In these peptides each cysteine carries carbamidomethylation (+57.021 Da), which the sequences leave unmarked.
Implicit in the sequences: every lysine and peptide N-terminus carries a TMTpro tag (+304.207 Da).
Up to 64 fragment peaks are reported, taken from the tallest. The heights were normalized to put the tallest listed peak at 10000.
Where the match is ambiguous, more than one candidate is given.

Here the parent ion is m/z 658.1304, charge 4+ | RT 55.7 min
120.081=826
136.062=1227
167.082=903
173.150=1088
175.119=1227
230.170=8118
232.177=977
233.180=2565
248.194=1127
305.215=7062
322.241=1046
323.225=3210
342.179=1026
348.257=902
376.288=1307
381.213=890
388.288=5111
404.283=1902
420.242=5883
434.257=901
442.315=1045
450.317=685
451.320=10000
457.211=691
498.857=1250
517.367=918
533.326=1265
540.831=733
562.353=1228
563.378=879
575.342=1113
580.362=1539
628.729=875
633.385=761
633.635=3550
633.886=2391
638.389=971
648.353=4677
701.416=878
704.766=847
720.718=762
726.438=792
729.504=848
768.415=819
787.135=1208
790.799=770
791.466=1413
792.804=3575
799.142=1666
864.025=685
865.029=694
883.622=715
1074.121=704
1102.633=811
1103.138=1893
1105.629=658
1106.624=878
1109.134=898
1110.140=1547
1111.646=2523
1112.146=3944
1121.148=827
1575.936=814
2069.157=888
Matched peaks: y1 +K (451.320); y2 +K (883.622); y2 2+ (442.315); y3 2+ +I (498.857); y4 2+ +E (563.378); y10 2+ (1105.629); b1 +D (420.242); b2 +L (533.326); b3 +D (648.353); b4 2+ +K (540.831); y7-H3PO4 2+ (726.438); b5-H3PO4 2+ (575.342); b8-H3PO4 2+ (768.415); precursor-H3PO4 4+ (633.635); intact tag (305.215); precursor-H3PO4 4+ 13C (633.886)
Proposed peptide: DLDKS[Phospho]QEEIKK, 99%
Calculated mass: 2628.4882 Da | Precursor mass error: +1.6 ppm | Matched intensity: 38% | Taxon: Mus musculus | Observed mass: 2628.492 Da | Order not fixed by the main ion series: S5-E7

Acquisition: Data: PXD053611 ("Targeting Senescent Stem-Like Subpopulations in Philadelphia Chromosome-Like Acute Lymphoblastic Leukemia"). The sample is from Mus musculus. Sample details: run type: fraction series; material: leukemia cells from xenograft; health: CRLF2-rearranged Ph-like B-cell acute lymphoblastic leukemia; treatment: ruxolitinib in vivo; extract: TiO2 phosphopeptide enrichment; mixed channels: ruxolitinib 0, 3, 7, 28, 56 days in two xenograft models; fraction: 8. Proteins were subjected to digestion with trypsin. How were the spectra acquired? On Q Exactive HF, using HCD.